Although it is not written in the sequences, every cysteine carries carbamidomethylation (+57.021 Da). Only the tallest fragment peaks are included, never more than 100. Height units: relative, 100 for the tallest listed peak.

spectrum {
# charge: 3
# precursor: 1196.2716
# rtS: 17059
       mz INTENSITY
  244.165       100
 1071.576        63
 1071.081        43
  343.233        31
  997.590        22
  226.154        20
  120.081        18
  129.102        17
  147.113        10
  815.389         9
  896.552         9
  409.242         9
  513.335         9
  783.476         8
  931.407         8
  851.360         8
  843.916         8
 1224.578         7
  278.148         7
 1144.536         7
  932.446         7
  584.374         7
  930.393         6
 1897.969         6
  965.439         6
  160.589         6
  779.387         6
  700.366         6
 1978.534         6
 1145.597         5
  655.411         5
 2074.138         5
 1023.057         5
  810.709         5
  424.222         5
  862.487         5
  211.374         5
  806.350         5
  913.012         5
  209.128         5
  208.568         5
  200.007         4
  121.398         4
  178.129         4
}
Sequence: VMDASAFEIFSTFPPTLYQDDTLTLQAAGLVPK
Match probability: 0.90
Elemental formula: C165H252N36O51S
Share of listed intensity explained: 71%
Peaks accounted for: y1 147.113; y2 244.165; y3 343.233; y5 513.335; y6 584.374; y7 655.411; y8 783.476; y9 896.552; y10 997.590; y20^2+ 1071.081; b8 851.360; y1-18 129.102; y2-18 226.154; PPTL internal 409.242; PPTLYQ internal 700.366; F immonium 120.081; y20^2+ isotope 1071.576

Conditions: The sample material stems from Homo sapiens. Sample conditions: material: ejaculated spermatozoa. Cleaved with trypsin. The technique used to fragment the peptides was HCD.